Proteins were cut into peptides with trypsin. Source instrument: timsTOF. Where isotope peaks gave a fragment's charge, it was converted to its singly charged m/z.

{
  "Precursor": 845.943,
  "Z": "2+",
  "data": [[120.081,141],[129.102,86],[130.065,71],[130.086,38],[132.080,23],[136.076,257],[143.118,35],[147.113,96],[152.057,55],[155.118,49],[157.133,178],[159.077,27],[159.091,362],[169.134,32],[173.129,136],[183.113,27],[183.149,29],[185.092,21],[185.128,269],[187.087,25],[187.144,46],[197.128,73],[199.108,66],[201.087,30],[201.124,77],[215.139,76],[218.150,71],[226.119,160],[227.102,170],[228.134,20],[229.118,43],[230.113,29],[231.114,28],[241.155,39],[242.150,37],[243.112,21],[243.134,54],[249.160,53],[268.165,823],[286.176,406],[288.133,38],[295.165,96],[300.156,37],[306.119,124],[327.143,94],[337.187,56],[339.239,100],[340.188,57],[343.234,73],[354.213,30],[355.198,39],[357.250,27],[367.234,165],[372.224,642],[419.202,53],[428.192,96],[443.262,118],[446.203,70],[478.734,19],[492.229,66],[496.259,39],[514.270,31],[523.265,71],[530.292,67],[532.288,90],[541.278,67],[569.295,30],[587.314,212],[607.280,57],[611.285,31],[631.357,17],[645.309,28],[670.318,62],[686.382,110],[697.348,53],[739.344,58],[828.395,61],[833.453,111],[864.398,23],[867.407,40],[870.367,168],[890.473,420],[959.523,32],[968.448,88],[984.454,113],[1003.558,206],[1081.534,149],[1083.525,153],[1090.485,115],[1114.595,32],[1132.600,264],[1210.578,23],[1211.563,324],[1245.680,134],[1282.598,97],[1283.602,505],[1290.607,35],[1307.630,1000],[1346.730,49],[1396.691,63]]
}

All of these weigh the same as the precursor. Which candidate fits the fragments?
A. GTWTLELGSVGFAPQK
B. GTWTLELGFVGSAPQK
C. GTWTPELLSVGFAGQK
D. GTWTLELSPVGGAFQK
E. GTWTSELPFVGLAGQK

Best fit: B
Match counts for b and y ions: 11 for A, 14 for B, 5 for C, 8 for D and 5 for E.

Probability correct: 99%
Marked peaks:
120.081	imm(F)
129.102	y1-18
130.086	y1-17
147.113	y1
159.077	b2
159.091	imm(W)
300.156	int(ELG)
327.143	b3-18
354.213	y3-18
355.198	y3-17
372.224	y3
428.192	b4-18
443.262	y4
446.203	b4
530.292	y5
541.278	b5-18
587.314	y6
670.318	b6-18
686.382	y7
833.453	y8
890.473	y9
1003.558	y10
1114.595	y11-18
1132.600	y11
1245.680	y12
1346.730	y13